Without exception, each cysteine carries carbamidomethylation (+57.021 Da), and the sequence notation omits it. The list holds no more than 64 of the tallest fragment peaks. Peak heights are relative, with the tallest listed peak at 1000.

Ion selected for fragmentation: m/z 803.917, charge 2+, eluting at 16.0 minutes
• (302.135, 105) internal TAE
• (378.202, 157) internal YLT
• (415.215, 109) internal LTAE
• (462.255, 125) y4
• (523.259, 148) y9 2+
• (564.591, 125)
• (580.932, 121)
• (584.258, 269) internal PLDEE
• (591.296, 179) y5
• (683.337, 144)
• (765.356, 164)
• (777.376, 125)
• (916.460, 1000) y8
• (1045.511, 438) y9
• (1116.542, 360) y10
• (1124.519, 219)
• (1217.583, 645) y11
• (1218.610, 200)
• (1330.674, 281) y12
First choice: LYLTAEPLDEEVSK [0.99]
Mods: none
Chemical formula: C72H115N15O26
Theoretical neutral mass: 1605.8138 Da
Intensity explained: 78%
Cleavages seen: 7 of 13
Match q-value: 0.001
Measured neutral mass: 1605.819 Da
Residues whose order the peaks leave open: L1-Y2, P7-D9, E11-K14

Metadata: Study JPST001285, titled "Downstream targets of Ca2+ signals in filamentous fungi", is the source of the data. Sample details: organism: Aspergillus nidulans. The digestion used trypsin. Tandem mass spectra were obtained on Q Exactive by means of HCD fragmentation.